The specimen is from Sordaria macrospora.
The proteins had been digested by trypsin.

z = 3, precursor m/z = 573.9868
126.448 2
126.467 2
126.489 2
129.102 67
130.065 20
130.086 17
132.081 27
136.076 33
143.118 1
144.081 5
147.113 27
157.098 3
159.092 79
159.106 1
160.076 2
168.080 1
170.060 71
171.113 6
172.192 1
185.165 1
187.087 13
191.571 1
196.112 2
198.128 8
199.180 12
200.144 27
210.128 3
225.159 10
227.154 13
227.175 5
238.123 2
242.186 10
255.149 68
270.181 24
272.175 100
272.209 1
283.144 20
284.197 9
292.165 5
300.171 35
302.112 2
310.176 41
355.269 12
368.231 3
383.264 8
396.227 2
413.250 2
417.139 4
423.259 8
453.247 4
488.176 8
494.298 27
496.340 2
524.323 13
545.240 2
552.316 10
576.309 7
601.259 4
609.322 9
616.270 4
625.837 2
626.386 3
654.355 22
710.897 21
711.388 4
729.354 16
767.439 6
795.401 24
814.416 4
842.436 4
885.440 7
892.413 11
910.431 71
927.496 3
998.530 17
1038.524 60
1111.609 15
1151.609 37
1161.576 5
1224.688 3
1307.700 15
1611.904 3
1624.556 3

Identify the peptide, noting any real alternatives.
WLIGVIKDWDALYK [0.99]

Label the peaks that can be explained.
147.113 (y1 +K), 310.176 (y2 +Y), 423.259 (y3 +L), 494.298 (y4 +A), 609.322 (y5 +D), 795.401 (y6 +W), 910.431 (y7 +D), 1038.524 (y8 +K), 1151.609 (y9 +I), 576.309 (y9++), 625.837 (y10++ +V), 1307.700 (y11 +G), 654.355 (y11++), 710.897 (y12++ +I), 767.439 (y13++ +L), 300.171 (b2 +WL), 413.250 (b3 +I), 129.102 (y1-H2O), 130.086 (y1-NH3), 292.165 (y2-H2O), 892.413 (y7-H2O), 272.175 (a2), 143.118 (internal-IG-CO), 157.098 (internal-GV), 171.113 (internal-IG), 199.180 (internal-LI-CO), 227.175 (internal-LI), 242.186 (internal-IK), 270.181 (internal-IGV), 284.197 (internal-LIG), 302.112 (internal-DW), 383.264 (internal-LIGV), 417.139 (internal-DWD), 488.176 (internal-DWDA), 136.076 (imm(Y)), 159.092 (imm(W))

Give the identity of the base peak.
The peak at m/z 272.175 belongs to a2, i.e. the first 2 residues (WL), charge 1+, minus CO.